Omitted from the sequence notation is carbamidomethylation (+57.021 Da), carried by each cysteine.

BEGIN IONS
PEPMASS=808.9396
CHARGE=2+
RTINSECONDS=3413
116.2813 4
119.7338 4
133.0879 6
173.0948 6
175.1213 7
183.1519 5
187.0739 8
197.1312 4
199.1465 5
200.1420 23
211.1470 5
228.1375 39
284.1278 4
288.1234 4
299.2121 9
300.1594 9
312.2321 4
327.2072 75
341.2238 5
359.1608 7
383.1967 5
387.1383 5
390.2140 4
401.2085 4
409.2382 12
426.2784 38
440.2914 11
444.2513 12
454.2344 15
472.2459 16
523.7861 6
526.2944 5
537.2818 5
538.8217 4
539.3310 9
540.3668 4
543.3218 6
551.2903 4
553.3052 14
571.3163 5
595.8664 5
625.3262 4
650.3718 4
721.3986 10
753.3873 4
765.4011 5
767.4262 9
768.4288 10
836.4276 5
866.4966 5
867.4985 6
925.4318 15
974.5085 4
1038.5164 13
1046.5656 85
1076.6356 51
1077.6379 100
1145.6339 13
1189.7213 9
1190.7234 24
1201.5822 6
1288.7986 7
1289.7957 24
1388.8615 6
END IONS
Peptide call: ATEGLVPIDGLEQFK - near certain
Modifications: none; Molecular formula: C73H117N17O24; Bond coverage: 7 of 14; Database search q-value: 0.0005; Protein match: Branched-chain-amino-acid aminotransferase (ilvE, A0A1D2K8Z0); Location: 264-278; Residues the ladder does not order: A1-T2, E3-G4, P7-I8, G10-L11, E12-K15
Annotated peaks: b2+ = 173.0948, b3-H2O+ = 284.1278, int TEG = 288.1234, int EGL = 300.1594, b4+ = 359.1608, int PIDG = 383.1967, int TEGL = 401.2085, a5+ = 444.2513, b5-H2O+ = 454.2344, b5+ = 472.2459, y9++ = 523.7861, a6+ = 543.3218, y4+ = 551.2903, b6-H2O+ = 553.3052, b6+ = 571.3163, int PIDGLE = 625.3262, y6+ = 721.3986, y7+ = 836.4276, y9+ = 1046.5656, y10+ = 1145.6339
Further peaks fit a co-eluting peptide: NLVVLPIVGSTIPHR (2+, m/z 808.00): y1+ = 175.1213, b2+ = 228.1375, b3+ = 327.2072, y3+ = 409.2382, b4+ = 426.2784, y7+ = 767.4262, y8+ = 866.4966, y10+ = 1076.6356, y11+ = 1189.7213, y12+ = 1288.7986

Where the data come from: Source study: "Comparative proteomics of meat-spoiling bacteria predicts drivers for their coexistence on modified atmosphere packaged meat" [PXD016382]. Enzymatic digestion was performed using trypsin. MS2 spectra: HCD, acquired on Q Exactive HF-X.